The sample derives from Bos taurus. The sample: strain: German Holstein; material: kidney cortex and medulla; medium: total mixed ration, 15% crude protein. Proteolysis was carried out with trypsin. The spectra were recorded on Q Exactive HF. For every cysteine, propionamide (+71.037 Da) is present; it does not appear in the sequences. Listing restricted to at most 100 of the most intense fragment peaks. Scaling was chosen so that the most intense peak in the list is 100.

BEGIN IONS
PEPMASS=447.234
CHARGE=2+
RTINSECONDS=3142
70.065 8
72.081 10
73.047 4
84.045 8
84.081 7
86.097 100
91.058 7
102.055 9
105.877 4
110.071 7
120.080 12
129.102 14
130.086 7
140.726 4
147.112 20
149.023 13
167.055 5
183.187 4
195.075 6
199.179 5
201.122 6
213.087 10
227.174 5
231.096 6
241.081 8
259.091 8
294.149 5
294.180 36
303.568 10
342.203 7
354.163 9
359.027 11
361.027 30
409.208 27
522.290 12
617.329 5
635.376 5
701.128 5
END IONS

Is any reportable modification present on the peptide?
No, nothing to report.

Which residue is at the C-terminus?
It is lysine (K).

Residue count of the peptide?
The peptide is 7 residues long.

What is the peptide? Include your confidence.
EELLDFK (prob. 0.99)

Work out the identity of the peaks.
86.097 = immonium L/I, 294.180 = y2, 409.208 = y3, 147.112 = y1, 129.102 = y1-H2O, 120.080 = immonium F, 522.290 = y4, 354.163 = b3-H2O, 102.055 = a1, 241.081 = b2-H2O, 259.091 = b2, 84.045 = immonium E-H2O, 342.203 = int. LLD, 130.086 = y1-NH3, 84.081 = immonium K-NH3, 231.096 = a2, 199.179 = int. LL-CO, 227.174 = int. LL, 635.376 = y5

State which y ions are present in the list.
y1, y2, y3, y4 and y5.